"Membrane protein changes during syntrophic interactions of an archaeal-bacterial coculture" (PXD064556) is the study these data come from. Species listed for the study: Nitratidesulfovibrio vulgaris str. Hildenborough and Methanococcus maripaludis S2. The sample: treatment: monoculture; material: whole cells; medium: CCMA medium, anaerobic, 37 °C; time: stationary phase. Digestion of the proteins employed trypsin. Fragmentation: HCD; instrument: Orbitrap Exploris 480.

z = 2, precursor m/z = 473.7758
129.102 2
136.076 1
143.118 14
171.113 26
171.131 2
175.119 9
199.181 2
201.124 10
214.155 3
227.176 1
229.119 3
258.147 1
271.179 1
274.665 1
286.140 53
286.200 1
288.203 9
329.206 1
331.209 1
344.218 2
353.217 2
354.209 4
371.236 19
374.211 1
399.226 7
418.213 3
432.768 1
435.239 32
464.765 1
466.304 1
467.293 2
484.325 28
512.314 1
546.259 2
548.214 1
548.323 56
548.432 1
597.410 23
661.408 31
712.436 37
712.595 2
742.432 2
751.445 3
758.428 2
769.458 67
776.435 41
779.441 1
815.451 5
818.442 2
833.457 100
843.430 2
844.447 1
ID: LGDLIM(ox)LR (confidence 0.99)
Molecular formula: C41H75N11O12S
Calculated mass: 945.5317 Da
Bond coverage: 7 of 7
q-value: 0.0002
Protein match: Small ribosomal subunit protein eS28 (rps28e, Q6LZI8)
Observed mass: 945.537 Da
Order taken from the database: none
Matched peaks: 143.118 a2 | 171.113 b2 | 175.119 y1 | 199.181 int(LI-CO) | 201.124 int(DL-CO) | 227.176 int(LI) | 229.119 int(DL) | 258.147 a3 | 271.179 y2-NH3 | 274.665 y4^2 | 286.140 b3 | 288.203 y2 | 331.209 y5^2 | 374.211 int(LIM(ox)) | 399.226 b4 | 418.213 y3-NH3 | 435.239 y3 | 464.765 precursor-H2O^2 | 484.325 y4-CH4SO | 512.314 b5 | 548.323 y4 | 597.410 y5-CH4SO | 661.408 y5 | 712.436 y6-CH4SO | 758.428 y6-H2O | 769.458 y7-CH4SO | 776.435 y6 | 815.451 y7-H2O | 833.457 y7